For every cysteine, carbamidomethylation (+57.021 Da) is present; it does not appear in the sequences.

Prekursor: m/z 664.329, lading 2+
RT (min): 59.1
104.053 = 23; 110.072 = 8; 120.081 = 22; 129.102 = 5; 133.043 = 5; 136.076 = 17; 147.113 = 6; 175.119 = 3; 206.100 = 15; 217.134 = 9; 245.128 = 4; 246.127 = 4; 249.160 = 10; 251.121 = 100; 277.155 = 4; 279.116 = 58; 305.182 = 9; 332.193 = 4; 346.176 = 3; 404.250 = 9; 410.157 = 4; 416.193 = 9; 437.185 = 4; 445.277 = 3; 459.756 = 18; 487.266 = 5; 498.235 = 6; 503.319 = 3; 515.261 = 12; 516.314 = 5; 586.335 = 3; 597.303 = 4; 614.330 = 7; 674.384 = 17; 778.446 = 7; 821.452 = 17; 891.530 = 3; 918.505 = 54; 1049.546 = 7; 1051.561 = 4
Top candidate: MFMPFGNVVSAK (prob. 99%)
Explained intensity: 77%
Protein match: CUGBP Elav-like family member 1 (CELF1, Q92879)
Observed mass: 1326.643 Da
Stretches of unproven order: M1-F2, G6-N7, S10-A11
Fragment matches: Imm-M (104.053); Imm-F (120.081); y1-H2O (129.102); y1 (147.113); internal PF-CO (217.134); internal PF (245.128); a2 (251.121); b2 (279.116); y3 (305.182); y4 (404.250); b3 (410.157); internal PFGN (416.193); y9++ (459.756); y5 (503.319); internal PFGNV (515.261); internal PFGNVV (614.330); y7 (674.384); y8 (821.452); y9 (918.505); y10 (1049.546)

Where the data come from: Species of origin: Homo sapiens. The sample: strain: HEK293; material: cells; method: SILAC labelling; fraction: 14. Frag. method: HCD.